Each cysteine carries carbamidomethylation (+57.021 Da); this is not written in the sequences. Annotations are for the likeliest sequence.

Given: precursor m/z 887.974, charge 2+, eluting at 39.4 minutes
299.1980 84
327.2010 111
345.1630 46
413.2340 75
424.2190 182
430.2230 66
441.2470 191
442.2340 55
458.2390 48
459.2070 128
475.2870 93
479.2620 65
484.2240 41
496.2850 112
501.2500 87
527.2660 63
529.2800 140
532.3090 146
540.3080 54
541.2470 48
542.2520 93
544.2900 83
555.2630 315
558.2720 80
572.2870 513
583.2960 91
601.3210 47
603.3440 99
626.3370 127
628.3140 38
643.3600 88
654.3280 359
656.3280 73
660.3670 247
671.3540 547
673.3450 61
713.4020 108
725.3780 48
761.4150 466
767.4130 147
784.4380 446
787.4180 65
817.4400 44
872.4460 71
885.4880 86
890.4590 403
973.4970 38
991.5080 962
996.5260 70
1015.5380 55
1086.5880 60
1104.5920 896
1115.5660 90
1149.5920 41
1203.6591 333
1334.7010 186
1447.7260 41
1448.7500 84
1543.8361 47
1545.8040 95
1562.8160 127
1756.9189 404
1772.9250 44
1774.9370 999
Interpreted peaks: 327.2010 is b4, 424.2190 is b5-NH3, 441.2470 is b5, 475.2870 is y5, 532.3090 is y6, 544.2900 is y12-NH3^2+, 555.2630 is b6-NH3, 572.2870 is b6, 603.3440 is y7, 643.3600 is a7, 654.3280 is b7-NH3, 660.3670 is y8, 671.3540 is b7, 761.4150 is y9, 767.4130 is b8-NH3, 784.4380 is b8, 872.4460 is y10-H2O, 885.4880 is b9, 890.4590 is y10, 973.4970 is y11-H2O, 991.5080 is y11, 996.5260 is b10-H2O, 1086.5880 is y12-H2O, 1104.5920 is y12, 1203.6591 is y13, 1334.7010 is y14, 1448.7500 is y15, 1774.9370 is p
Peptide: AAALNMVITETGAGSAVAK
P(correct): 0.99
Mods: none
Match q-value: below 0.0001
Observed mass: 1773.933 Da
Residues the ladder does not order: A1-L4, S15-K19

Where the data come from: Biological source: Flavobacterium johnsoniae. Peptides were generated by digestion with trypsin. Note that the instrument was timsTOF Pro.